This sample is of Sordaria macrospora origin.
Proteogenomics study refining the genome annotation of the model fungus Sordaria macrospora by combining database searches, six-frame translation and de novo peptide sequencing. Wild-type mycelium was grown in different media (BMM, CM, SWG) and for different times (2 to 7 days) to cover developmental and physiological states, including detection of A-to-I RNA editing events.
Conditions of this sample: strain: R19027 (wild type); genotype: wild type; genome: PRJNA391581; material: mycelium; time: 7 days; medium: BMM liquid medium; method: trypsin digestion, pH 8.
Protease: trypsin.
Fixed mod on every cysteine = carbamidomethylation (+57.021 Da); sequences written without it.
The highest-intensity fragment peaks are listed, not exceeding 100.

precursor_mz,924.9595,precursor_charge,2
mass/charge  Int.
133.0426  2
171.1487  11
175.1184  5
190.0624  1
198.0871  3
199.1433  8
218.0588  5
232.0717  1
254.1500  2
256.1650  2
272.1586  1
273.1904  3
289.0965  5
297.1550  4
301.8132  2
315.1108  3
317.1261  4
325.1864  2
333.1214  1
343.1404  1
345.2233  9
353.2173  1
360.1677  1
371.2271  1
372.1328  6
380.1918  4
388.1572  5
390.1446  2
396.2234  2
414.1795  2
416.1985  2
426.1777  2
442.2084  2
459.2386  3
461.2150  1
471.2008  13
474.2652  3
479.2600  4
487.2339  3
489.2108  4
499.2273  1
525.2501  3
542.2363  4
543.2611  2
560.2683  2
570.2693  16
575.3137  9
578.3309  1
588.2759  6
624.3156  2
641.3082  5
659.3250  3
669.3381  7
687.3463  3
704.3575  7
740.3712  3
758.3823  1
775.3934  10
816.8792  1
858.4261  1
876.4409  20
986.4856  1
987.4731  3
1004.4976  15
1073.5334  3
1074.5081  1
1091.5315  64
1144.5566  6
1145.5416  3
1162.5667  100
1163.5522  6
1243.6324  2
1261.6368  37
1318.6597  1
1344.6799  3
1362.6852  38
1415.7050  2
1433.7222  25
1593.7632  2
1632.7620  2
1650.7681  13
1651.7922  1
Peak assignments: y1 (175.12); y3 (345.22); y4 (474.27); y5 (575.31); y6 (704.36); y7 (775.39); y8 (876.44); y9 (1004.50); y10 (1091.53); y11 (1162.57); y12 (1261.64); y13 (1362.69); y14 (1433.72); y15 (1593.76); y16 (1650.77); b2 (199.14); b3 (256.17); b4 (416.20); b5 (487.23); b6 (588.28); b7 (687.35); b8 (758.38); y8-H2O (858.43); y9-H2O (986.49); y9-NH3 (987.47); y11-H2O (1144.56); y12-H2O (1243.63); y13-H2O (1344.68); y14-H2O (1415.71); y16-H2O (1632.76); y16-H2O^2 (816.88); b6-H2O (570.27); b7-H2O (669.34); b8-H2O (740.37); a2 (171.15); a5 (459.24); internal GC-CO (190.06); internal GC (218.06); internal ATV-H2O (254.15); internal ATV (272.16); internal GCA (289.10); internal CAT-H2O (315.11); internal VGC (317.13); internal CAT (333.12); internal GCAT (390.14); immonium C(cam) (133.04)
Candidate sequences:
1) VVGCATVASQTAETEGIR (99%)
Modifications: only the fixed ones
Calculated monoisotopic mass: 1847.9047 Da
Precursor error: -0.2 ppm
Intensity explained: 82%
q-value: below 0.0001
From protein: AB hydrolase-1 domain-containing protein (SMACR_02069, A0A8S8ZSD8)
Residues: 178-195
Neutral mass: 1847.904 Da
Order not shown by the fragments: G16-I17